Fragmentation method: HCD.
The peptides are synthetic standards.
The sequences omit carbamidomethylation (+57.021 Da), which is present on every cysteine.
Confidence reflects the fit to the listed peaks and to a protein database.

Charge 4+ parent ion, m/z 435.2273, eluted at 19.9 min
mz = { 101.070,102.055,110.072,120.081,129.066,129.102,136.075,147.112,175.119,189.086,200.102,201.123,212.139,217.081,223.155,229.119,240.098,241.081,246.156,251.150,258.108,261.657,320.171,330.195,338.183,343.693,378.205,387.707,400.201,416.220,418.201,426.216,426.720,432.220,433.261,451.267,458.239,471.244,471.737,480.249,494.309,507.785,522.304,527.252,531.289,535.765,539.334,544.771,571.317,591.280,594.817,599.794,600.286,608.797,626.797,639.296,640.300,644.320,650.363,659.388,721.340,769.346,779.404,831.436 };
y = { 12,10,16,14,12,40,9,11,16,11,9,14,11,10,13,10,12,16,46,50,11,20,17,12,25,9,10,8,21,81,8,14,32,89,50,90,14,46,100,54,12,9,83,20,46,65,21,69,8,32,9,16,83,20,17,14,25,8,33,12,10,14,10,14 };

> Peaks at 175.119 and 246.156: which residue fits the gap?
The peaks are 71.037 apart, matching alanine (A) with residue mass 71.037.

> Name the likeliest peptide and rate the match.
HLSIAQEQGDKVGEAR
Match confidence: secure
Other possibilities: none in contention

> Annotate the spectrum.
immonium Q 101.070, immonium E 102.055, immonium H 110.072, y1 175.119, internal AQ 200.102, internal LS 201.123, a2 223.155, internal QE-H2O 240.098, y2 246.156, b2 251.150, internal QE 258.108, b5++ 261.657, b3-H2O 320.171, y6++ 330.195, b3 338.183, y7++ 387.707, y8++ 416.220, y4 432.220, b4-H2O 433.261, b4 451.267, y9-H2O++ 471.244, y9-NH3++ 471.737, y9++ 480.249, a5 494.309, b5 522.304, y5 531.289, y10-H2O++ 535.765, y10++ 544.771, y11-H2O++ 599.794, y11-NH3++ 600.286, y11++ 608.797, y12++ 644.320, b6 650.363, y6 659.388, b7 779.404, y8 831.436

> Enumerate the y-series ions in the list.
y1, y2, y4, y5, y6, y7, y8, y9, y10, y11 and y12.

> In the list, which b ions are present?
b2, b3, b4, b5, b6 and b7.

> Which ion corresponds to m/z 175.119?
For m/z 175.119, the assignment is y1: the last residue (R), charge 1+.